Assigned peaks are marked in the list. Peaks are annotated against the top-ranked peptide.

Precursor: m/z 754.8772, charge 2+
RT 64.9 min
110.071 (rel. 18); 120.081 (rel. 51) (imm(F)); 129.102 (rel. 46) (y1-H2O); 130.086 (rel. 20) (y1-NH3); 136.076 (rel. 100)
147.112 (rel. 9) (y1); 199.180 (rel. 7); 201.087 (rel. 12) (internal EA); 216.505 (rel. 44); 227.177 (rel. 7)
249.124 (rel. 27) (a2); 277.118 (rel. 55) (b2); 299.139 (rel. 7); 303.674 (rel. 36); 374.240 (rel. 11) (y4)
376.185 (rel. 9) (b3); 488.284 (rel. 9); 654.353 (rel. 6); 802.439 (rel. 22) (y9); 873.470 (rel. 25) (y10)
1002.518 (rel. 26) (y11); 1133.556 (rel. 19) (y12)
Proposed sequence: FEVMEASANGVGGLK
Reliability: 0.99
Other possibilities: none found
Modifications: none; Calculated mass: 1507.7341 Da; Explained intensity: 59%; Bonds covered: 7 of 14; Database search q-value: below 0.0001; Precursor neutral mass: 1507.740 Da; Stretches of unproven order: F1-E2, S7-V11, G12-L14

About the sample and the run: The sample under study is from Streptococcus mutans serotype C. Conditions of this sample: material: cytoplasmic membrane; medium: Terleckyj defined medium; genotype: wild type. The peptides result from digestion with trypsin. Data acquired on Q Exactive HF.